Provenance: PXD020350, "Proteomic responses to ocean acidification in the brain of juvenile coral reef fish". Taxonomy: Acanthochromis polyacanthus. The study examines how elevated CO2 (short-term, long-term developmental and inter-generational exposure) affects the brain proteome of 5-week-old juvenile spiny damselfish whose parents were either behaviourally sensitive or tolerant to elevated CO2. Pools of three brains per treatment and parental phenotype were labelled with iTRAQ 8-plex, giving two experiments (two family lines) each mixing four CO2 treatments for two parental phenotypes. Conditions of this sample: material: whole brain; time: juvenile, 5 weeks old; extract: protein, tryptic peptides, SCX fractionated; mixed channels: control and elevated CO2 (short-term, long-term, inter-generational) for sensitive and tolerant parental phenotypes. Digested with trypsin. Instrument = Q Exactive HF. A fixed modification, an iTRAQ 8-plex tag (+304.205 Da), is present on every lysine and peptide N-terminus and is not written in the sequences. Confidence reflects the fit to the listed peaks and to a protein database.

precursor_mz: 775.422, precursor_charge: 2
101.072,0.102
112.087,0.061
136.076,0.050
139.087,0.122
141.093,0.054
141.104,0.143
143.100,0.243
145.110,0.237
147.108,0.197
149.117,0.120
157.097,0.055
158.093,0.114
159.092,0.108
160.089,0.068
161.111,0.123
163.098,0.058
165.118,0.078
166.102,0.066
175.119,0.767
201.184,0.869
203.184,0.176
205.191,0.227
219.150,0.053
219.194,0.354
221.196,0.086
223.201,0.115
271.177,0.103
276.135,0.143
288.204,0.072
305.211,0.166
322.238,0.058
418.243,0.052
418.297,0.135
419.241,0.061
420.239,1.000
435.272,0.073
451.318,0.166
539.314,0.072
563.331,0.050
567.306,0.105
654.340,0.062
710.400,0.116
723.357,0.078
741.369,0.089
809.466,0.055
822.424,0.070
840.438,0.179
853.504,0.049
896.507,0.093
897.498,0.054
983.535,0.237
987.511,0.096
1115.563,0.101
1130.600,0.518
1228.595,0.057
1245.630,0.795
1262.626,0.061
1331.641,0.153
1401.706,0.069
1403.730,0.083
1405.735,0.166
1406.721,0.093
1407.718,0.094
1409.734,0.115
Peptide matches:
1. DFSSVFQFLR (confident)
Mods: only the fixed ones
Molecular formula: C66[13C]7H108N17[15N]O19
Calculated mass: 1548.8243 Da
Matched intensity: 52%
Precursor neutral mass: 1548.829 Da
Ion assignments: 101.072 imm Q, 112.087 imm R-NH3, 158.093 y1-NH3, 175.119 y1, 271.177 y2-NH3, 276.135 internal FQ, 288.204 y2, 305.211 whole tag, 418.243 y3-NH3, 420.239 b1, 435.272 y3, 539.314 a2, 563.331 y4, 567.306 b2, 654.340 b3, 710.400 y5, 723.357 b4-H2O, 741.369 b4, 809.466 y6, 822.424 b5-H2O, 840.438 b5, 896.507 y7, 983.535 y8, 987.511 b6, 1115.563 b7, 1130.600 y9, 1245.630 b8-NH3, 1262.626 b8